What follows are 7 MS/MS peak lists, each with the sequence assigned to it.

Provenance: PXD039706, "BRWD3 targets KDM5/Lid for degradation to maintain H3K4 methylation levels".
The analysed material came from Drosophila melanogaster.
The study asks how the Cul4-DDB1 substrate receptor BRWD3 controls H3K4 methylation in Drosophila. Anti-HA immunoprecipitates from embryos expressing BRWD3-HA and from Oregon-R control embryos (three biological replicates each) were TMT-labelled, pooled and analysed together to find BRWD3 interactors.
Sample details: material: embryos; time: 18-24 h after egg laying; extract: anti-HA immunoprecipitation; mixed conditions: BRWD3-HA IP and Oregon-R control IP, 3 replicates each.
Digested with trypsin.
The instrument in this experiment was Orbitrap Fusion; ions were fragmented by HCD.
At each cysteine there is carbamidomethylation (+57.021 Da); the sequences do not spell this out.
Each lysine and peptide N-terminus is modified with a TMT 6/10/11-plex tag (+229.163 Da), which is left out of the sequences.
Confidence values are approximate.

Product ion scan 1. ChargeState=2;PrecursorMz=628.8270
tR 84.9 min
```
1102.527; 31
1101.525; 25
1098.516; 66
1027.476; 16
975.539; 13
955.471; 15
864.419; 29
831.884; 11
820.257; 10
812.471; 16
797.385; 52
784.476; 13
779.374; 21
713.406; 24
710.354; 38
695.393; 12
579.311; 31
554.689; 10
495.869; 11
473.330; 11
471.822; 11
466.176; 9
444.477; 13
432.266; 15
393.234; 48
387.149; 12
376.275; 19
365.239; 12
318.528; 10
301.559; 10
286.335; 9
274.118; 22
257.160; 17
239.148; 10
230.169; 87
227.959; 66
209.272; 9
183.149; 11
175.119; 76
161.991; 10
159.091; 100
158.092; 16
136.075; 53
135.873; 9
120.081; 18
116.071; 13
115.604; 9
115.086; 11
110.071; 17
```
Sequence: YWMSWVR [90%]
Theoretical neutral mass: 1255.6375 Da; Bonds covered: 5 of 6; Observed mass: 1255.639 Da
Fragment assignments: 136.075 imm. Y, 158.092 y1-NH3, 159.091 imm. W, 175.119 y1, 230.169 intact tag, 257.160 y2-NH3, 274.118 SW internal, 365.239 a1, 393.234 b1, 579.311 b2, 710.354 b3, 779.374 b4-H2O, 797.385 b4, 864.419 y6

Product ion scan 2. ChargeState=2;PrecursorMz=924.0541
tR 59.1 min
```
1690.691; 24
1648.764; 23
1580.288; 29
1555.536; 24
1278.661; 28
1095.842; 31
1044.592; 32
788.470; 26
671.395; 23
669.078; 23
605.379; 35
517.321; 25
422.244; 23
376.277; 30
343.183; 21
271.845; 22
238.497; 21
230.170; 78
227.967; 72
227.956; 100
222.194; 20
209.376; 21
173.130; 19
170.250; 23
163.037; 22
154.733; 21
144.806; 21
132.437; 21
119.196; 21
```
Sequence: TSVATVAGGAVVGATK [90%]
Theoretical neutral mass: 1846.0930 Da; Bonds covered: 5 of 15; Observed mass: 1846.094 Da
Fragment assignments: 230.170 intact tag, 376.277 y1, 517.321 b3, 605.379 y4, 671.395 b5-H2O, 788.470 b6, 1044.592 b10

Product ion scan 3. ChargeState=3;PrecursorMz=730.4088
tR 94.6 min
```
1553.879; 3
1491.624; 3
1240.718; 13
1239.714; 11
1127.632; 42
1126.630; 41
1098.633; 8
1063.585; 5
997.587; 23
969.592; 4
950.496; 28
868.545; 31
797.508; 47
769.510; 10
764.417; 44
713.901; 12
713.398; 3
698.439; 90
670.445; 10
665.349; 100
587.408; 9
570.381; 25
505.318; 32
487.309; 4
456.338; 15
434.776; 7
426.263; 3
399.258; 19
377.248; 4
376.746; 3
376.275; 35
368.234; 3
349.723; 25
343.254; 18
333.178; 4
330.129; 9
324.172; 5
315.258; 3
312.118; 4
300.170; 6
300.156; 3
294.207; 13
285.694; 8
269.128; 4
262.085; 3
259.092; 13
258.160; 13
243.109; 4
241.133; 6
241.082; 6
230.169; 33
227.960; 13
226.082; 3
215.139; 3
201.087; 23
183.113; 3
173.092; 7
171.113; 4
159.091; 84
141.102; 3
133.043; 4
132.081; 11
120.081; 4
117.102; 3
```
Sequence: LINQVAEEIWVCEK [99%]
Theoretical neutral mass: 2188.1968 Da; Bonds covered: 13 of 13; Observed mass: 2188.205 Da
Fragment assignments: 133.043 imm. C(cam), 159.091 imm. W, 171.113 VA internal, 173.092 AE-CO internal, 201.087 AE internal, 230.169 intact tag, 241.082 EE-H2O internal, 243.109 NQ internal, 259.092 EE internal, 300.156 VAE internal, 300.170 IW internal, 312.118 AEE-H2O internal, 315.258 a1, 324.172 y3-H2O^2, 330.129 AEE internal, 333.178 y3^2, 343.254 b1, 376.275 y1, 456.338 b2, 487.309 y2-H2O, 505.318 y2, 570.381 b3, 665.349 y3, 670.445 a4, 698.439 b4, 764.417 y4, 769.510 a5, 797.508 b5, 868.545 b6, 950.496 y5, 969.592 a7, 997.587 b7, 1063.585 y6, 1098.633 a8, 1126.630 b8, 1127.632 b8 isotope, 1239.714 b9, 1240.718 b9 isotope

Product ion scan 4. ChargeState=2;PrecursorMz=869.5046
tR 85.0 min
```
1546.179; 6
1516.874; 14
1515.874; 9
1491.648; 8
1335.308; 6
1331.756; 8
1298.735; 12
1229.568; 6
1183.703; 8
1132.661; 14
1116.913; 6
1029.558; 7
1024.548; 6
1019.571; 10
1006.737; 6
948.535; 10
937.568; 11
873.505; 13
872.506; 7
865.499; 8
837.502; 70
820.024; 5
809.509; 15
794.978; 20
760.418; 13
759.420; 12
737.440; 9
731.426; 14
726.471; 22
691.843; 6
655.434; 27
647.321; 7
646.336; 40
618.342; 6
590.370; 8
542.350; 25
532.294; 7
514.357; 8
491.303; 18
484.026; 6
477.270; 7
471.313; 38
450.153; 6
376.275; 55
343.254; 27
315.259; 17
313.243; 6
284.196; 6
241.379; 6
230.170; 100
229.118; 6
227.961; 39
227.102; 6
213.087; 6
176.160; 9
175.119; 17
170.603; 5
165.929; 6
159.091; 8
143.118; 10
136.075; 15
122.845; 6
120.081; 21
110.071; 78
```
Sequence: LQALAM(ox)QFVDK [99%]
Theoretical neutral mass: 1736.9901 Da; Bonds covered: 10 of 10; Observed mass: 1736.995 Da
Fragment assignments: 120.081 imm. F, 230.170 intact tag, 315.259 a1, 343.254 b1, 376.275 y1, 471.313 b2, 491.303 y2, 514.357 a3, 542.350 b3, 590.370 y3, 655.434 b4, 726.471 b5, 737.440 y4, 809.509 b6-CH4SO, 837.502 parent-CH4SO^2, 865.499 y5, 873.505 b6, 937.568 b7-CH4SO, 948.535 y6-CH4SO, 1019.571 y7-CH4SO, 1132.661 y8-CH4SO, 1183.703 b9-CH4SO, 1298.735 b10-CH4SO, 1331.756 y10-CH4SO

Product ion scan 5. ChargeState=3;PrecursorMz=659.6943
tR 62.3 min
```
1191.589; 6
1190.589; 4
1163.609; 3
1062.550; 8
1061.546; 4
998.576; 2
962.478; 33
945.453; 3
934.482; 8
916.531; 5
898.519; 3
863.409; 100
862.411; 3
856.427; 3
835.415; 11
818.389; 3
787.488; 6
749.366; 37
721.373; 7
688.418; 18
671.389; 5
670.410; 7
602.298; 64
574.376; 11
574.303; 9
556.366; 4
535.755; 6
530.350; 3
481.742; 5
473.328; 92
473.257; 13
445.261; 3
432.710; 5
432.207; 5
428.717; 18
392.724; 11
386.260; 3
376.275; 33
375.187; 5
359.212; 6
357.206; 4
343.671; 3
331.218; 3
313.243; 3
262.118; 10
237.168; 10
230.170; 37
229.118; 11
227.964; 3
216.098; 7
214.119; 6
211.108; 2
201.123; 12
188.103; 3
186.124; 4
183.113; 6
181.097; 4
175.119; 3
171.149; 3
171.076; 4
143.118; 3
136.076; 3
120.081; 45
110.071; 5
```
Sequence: ENEFNVVEVNTPK [99%]
Theoretical neutral mass: 1976.0621 Da; Bonds covered: 12 of 12; Observed mass: 1976.061 Da
Fragment assignments: 120.081 imm. F, 186.124 NV-CO internal, 188.103 NT-CO internal, 201.123 VE-CO internal, 211.108 VE-H2O internal, 214.119 NV internal, 216.098 NT internal, 229.118 VE internal, 230.170 intact tag, 237.168 y2^2, 262.118 FN internal, 331.218 a1, 359.212 b1, 376.275 y1, 445.261 a2, 473.257 b2, 473.328 y2, 556.366 y3-H2O, 574.303 a3, 574.376 y3, 602.298 b3, 670.410 y4-H2O, 671.389 y4-NH3, 688.418 y4, 721.373 a4, 749.366 b4, 787.488 y5, 835.415 a5, 863.409 b5, 898.519 y6-H2O, 916.531 y6, 934.482 a6, 945.453 b6-NH3, 962.478 b6, 998.576 y7-NH3, 1061.546 b7, 1190.589 b8, 1191.589 b8 isotope

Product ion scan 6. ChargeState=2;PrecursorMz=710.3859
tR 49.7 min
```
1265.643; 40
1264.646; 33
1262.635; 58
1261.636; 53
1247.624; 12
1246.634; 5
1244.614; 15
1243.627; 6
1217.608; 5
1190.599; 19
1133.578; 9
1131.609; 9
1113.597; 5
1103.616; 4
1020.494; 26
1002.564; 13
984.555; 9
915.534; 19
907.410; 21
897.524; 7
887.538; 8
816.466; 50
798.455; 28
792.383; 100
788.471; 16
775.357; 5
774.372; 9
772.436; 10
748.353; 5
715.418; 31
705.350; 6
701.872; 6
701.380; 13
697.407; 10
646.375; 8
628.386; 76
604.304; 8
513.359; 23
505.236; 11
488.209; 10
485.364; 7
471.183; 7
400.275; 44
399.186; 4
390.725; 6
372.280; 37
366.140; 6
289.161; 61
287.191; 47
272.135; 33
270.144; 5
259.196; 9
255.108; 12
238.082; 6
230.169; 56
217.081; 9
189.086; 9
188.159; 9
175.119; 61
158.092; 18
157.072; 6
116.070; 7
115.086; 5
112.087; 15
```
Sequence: GIIDSTVSENR [99%]
Theoretical neutral mass: 1418.7568 Da; Bonds covered: 10 of 10; Observed mass: 1418.757 Da
Fragment assignments: 112.087 imm. R-NH3, 158.092 y1-NH3, 175.119 y1, 189.086 ST internal, 217.081 SE internal, 230.169 intact tag, 259.196 a1, 272.135 y2-NH3, 287.191 b1, 289.161 y2, 372.280 a2, 400.275 b2, 485.364 a3, 488.209 y4-NH3, 505.236 y4, 513.359 b3, 604.304 y5, 628.386 b4, 697.407 b5-H2O, 701.380 parent-H2O^2, 701.872 parent-NH3^2, 705.350 y6, 715.418 b5, 774.372 y7-H2O, 775.357 y7-NH3, 788.471 a6, 792.383 y7, 798.455 b6-H2O, 816.466 b6, 887.538 a7, 897.524 b7-H2O, 907.410 y8, 915.534 b7, 984.555 b8-H2O, 1002.564 b8, 1020.494 y9, 1103.616 a9, 1113.597 b9-H2O, 1131.609 b9, 1133.578 y10

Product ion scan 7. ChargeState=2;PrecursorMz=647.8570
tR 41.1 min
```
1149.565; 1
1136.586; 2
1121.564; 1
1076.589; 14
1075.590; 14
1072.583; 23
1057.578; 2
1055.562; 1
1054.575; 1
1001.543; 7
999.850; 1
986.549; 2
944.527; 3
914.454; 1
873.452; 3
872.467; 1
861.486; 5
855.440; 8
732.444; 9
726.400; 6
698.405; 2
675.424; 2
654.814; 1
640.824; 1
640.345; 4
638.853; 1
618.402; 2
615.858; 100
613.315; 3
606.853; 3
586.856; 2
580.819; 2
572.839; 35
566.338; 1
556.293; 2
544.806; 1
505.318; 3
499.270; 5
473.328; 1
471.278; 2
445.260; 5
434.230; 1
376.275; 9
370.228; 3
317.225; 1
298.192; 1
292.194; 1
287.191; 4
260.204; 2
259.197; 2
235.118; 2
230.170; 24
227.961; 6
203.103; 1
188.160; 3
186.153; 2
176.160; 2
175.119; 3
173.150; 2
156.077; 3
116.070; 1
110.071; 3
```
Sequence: GM(ox)EGGLEK [90%]
Theoretical neutral mass: 1293.7004 Da; Bonds covered: 7 of 7; Observed mass: 1293.699 Da
Fragment assignments: 230.170 intact tag, 259.197 a1, 287.191 b1, 370.228 b2-CH4SO, 376.275 y1, 434.230 b2, 499.270 b3-CH4SO, 505.318 y2, 556.293 b4-CH4SO, 613.315 b5-CH4SO, 615.858 parent-CH4SO^2, 618.402 y3, 638.853 parent-H2O^2, 675.424 y4, 726.400 b6-CH4SO, 732.444 y5, 855.440 b7-CH4SO, 861.486 y6, 944.527 y7-CH4SO